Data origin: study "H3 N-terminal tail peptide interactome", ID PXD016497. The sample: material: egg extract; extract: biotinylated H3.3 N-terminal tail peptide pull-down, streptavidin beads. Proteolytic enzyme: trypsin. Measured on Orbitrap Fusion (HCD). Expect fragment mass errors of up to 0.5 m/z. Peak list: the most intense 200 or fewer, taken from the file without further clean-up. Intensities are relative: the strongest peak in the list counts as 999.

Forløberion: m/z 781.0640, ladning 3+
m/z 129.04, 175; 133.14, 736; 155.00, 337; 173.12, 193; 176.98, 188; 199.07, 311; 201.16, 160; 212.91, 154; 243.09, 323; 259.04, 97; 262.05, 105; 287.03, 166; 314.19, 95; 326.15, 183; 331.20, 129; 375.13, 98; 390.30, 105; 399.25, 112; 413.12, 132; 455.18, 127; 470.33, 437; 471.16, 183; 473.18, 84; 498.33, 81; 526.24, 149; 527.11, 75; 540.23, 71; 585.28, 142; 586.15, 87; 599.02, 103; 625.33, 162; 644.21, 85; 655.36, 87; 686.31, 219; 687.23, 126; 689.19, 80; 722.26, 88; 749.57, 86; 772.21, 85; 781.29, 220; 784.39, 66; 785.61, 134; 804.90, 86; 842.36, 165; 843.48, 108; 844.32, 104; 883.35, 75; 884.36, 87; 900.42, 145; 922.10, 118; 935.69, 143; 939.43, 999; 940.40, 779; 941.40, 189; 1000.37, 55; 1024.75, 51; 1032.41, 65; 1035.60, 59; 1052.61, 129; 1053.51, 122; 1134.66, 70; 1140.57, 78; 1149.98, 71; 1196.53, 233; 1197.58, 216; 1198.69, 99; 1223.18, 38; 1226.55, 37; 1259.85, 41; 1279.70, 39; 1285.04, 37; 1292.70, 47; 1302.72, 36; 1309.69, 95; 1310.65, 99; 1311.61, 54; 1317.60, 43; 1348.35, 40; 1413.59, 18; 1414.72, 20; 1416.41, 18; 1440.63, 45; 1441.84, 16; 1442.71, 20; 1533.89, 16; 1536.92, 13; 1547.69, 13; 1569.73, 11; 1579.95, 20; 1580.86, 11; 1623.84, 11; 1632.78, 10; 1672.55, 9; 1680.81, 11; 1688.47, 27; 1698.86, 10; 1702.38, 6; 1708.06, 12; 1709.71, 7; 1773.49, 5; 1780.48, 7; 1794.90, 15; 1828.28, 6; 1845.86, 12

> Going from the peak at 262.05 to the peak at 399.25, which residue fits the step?
Observed 137.20, residue mass 137.06, matched to histidine (H).

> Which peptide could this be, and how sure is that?
ETIEAVEEMLGSLPGVTSVHSR
P(correct): 99%

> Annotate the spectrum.
b2-H2O 212.91, y2 262.05, b3-H2O 326.15, y3 399.25, b4-H2O 455.18, y9++ 470.33, b4 473.18, y4 498.33, b5-H2O 526.24, y5 585.28, y12++ 599.02, b6-H2O 625.33, y13++ 655.36, y6 686.31, y6 isotope 687.23, b7 772.21, y15++ or y7 785.61, y8 842.36, y8 isotope 843.48, b8-H2O 883.35, y9 939.43, b9 1032.41, y10-NH3 1035.60, y10 1052.61, y12 1196.53, y12 isotope 1197.58, y13-NH3 1292.70, y13 1309.69, y14 1440.63, y15 1569.73, y16 1698.86

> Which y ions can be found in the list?
y2, y3, y4, y5, y6, y8, y9, y10, y12, y13, y14, y15 and y16.

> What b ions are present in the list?
b4, b7 and b9.